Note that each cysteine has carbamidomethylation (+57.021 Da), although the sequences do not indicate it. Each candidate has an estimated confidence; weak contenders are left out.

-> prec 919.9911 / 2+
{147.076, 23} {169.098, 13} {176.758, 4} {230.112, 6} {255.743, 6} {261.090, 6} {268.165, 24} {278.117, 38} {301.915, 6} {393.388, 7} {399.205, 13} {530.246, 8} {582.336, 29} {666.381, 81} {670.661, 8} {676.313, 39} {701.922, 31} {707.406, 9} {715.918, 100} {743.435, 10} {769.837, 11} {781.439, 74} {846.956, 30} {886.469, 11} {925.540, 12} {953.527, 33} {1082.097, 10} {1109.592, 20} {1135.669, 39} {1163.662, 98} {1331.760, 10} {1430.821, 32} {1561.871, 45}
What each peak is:
147.076  y_1
169.098  b_2-NH3
261.090  y_2-NH3
268.165  internal-PAV
278.117  y_2
399.205  internal-PAVM
530.246  internal-PAVMM
582.336  b_11^2
666.381  b_13^2
676.313  y_6
707.406  b_14-NH3^2
715.918  b_14^2
781.439  b_15^2
846.956  b_16^2
925.540  a_9
953.527  b_9
1135.669  a_11
1163.662  b_11
1331.760  b_13
1430.821  b_14
1561.871  b_15
Suggested sequence: KGWTARPGVPIPAVMMQ
Confidence: 90%
Modifications: none | Formula: C83H135N23O20S2 | Theoretical neutral mass: 1837.9695 Da | Bond coverage: 6 of 16 | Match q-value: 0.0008 | Neutral mass: 1837.968 Da | Residues the ladder does not order: K1-V9, P10-I11, P12-A13

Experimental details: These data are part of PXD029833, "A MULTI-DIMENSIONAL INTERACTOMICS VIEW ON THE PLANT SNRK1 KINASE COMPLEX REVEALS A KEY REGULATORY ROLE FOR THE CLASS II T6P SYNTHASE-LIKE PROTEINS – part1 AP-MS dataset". The sample was prepared from Arabidopsis thaliana. Enzyme used for proteolysis: trypsin.